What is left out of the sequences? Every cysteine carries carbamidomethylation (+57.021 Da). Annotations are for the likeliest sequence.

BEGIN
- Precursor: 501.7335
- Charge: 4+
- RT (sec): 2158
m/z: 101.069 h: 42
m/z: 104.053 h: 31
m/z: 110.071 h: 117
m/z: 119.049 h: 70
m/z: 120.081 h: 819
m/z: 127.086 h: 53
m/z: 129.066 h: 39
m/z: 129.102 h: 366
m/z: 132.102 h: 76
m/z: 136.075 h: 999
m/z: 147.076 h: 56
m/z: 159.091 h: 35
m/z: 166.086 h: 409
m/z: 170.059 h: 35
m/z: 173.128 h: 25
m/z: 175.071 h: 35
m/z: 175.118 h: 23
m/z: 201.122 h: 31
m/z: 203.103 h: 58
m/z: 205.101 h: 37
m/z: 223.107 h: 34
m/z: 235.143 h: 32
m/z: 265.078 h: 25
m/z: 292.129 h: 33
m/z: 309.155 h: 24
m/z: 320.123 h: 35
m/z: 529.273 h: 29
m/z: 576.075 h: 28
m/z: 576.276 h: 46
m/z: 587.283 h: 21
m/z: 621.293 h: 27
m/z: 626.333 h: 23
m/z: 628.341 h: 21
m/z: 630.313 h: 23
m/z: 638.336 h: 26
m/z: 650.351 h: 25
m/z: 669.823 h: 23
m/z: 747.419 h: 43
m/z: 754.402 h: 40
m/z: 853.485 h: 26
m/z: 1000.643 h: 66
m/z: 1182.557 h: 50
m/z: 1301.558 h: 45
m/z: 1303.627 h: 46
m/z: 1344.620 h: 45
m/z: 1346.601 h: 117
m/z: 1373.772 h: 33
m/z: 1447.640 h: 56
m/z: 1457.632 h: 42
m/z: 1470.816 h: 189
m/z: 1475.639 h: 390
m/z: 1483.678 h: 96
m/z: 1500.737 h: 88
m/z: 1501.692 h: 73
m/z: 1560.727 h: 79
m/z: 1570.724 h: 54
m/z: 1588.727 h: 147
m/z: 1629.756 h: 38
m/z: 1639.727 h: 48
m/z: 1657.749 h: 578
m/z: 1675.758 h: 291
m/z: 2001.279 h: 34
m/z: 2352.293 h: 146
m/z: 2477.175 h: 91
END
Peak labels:
166.09 → y1 +F
175.07 → b2 +SS
1346.60 → b11
1475.64 → b12 +E
1588.73 → b13 +L
1675.76 → b14 +S
320.12 → b3-H2O
1457.63 → b12-H2O
1570.72 → b13-H2O
1657.75 → b14-H2O
147.08 → a2
1447.64 → a12
1560.73 → a13
173.13 → int LS-CO
201.12 → int LS
292.13 → int YQ
101.07 → imm Q
110.07 → imm H
120.08 → imm F
136.08 → imm Y
ID: SSYQTNKERHDELSYF (prob. 0.90)
PTMs: none; Elemental formula: C87H126N24O31; Monoisotopic mass: 2002.9021 Da; Explained intensity: 64%; From protein: Cystatin-B (Cstb, Q62426); Position in protein: 83-98; Stretches of unproven order: Y3-D11

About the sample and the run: Taxonomy: Mus musculus. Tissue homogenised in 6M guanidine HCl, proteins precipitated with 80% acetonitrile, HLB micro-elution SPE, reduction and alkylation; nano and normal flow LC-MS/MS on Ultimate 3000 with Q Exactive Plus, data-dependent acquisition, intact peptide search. Sample details: extract: 80% acetonitrile supernatant, HLB solid phase extraction, reduced and alkylated peptides. These peptides were analyzed without prior protease digestion.